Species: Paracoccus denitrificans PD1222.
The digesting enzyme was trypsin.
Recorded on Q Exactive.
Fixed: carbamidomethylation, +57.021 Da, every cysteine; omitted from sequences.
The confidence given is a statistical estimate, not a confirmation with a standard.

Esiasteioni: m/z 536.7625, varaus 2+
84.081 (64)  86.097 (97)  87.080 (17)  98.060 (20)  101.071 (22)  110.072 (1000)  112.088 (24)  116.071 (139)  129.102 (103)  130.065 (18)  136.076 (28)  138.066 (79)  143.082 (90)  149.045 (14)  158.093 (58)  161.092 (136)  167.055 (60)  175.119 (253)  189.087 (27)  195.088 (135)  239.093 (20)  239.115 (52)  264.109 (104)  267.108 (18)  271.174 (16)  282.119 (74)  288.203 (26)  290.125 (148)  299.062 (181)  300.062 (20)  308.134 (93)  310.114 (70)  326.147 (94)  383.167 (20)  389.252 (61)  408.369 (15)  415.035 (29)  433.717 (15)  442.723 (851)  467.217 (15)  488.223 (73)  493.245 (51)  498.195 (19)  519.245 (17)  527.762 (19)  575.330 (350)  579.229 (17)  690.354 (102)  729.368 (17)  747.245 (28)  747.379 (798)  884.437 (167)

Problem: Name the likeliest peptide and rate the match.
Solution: STHGDWTLR
Match probability: 99%

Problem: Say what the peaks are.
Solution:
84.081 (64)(unknown)  86.097 (97)(L/I immonium)  87.080 (17)(unknown)  98.060 (20)(unknown)  101.071 (22)(unknown)  110.072 (1000)(H immonium)  112.088 (24)(R-NH3 immonium)  116.071 (139)(unknown)  129.102 (103)(unknown)  130.065 (18)(unknown)  136.076 (28)(unknown)  138.066 (79)(unknown)  143.082 (90)(unknown)  149.045 (14)(unknown)  158.093 (58)(y(1)-NH3)  161.092 (136)(a(2))  167.055 (60)(unknown)  175.119 (253)(y(1))  189.087 (27)(b(2))  195.088 (135)(int(HG))  239.093 (20)(unknown)  239.115 (52)(int(TH))  264.109 (104)(unknown)  267.108 (18)(unknown)  271.174 (16)(y(2)-NH3)  282.119 (74)(unknown)  288.203 (26)(y(2))  290.125 (148)(unknown)  299.062 (181)(unknown)  300.062 (20)(unknown)  308.134 (93)(b(3)-H2O)  310.114 (70)(int(HGD))  326.147 (94)(b(3))  383.167 (20)(b(4))  389.252 (61)(y(3))  408.369 (15)(unknown)  415.035 (29)(unknown)  433.717 (15)(y(7)-H2O²⁺)  442.723 (851)(y(7)²⁺)  467.217 (15)(unknown)  488.223 (73)(unknown)  493.245 (51)(y(8)²⁺)  498.195 (19)(b(5))  519.245 (17)(unknown)  527.762 (19)(precursor-H2O²⁺)  575.330 (350)(y(4))  579.229 (17)(unknown)  690.354 (102)(y(5))  729.368 (17)(y(6)-H2O)  747.245 (28)(unknown)  747.379 (798)(y(6))  884.437 (167)(y(7))

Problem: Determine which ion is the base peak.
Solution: Peak m/z 110.072 -> H immonium: the immonium ion of histidine.